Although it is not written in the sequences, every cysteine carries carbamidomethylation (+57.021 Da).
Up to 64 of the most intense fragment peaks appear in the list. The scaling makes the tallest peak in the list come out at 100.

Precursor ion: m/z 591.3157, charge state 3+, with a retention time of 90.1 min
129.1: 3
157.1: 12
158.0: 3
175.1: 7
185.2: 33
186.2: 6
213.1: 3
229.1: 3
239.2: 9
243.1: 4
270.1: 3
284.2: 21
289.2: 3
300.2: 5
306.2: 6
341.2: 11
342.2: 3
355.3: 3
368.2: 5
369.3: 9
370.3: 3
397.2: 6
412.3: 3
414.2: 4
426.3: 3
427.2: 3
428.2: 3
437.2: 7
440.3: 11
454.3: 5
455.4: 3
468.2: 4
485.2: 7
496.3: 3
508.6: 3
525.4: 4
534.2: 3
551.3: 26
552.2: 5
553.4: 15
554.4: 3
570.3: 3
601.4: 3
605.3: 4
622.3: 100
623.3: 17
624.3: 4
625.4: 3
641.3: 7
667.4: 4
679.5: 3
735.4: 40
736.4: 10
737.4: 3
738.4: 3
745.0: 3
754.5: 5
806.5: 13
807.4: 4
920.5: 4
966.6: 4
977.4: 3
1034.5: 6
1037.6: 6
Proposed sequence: IAVIGVGGAGGNAIANMMR
Confidence in the match: 99%
Other possibilities: none in contention
Modified residues: none; Calculated mass: 1770.9233 Da; Precursor mass error: +1.1 ppm; Matched intensity: 72%; Bonds covered: 15 of 18; Measured neutral mass: 1770.925 Da; Stretches of unproven order: I1-A2, V6-G8
Peak identities:
ion	m/z
y1	175.1
y2	306.2
y3	437.2
y4	551.3
y5	622.3
y6	735.4
y7	806.5
y8	920.5
y9	977.4
y10	1034.5
y16++	745.0
b2	185.2
b3	284.2
b4	397.2
b5	454.3
b8	667.4
b9	738.4
b12	966.6
b13	1037.6
y2-NH3	289.2
y4-NH3	534.2
y5-NH3	605.3
a4	369.3
a2 or y1-H2O	157.1
b6 or y11++	553.4
y4 M+1	552.2
y5 M+1	623.3
y6 M+1	736.4
y7 M+1	807.4

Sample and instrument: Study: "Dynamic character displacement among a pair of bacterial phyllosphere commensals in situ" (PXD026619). The study's record names Rhizobium sp. Leaf68 and Sphingomonas sp. Leaf257. Digestion enzyme: trypsin. Which instrument and fragmentation? Orbitrap Fusion and HCD. Fragment tolerance: 0.5 m/z.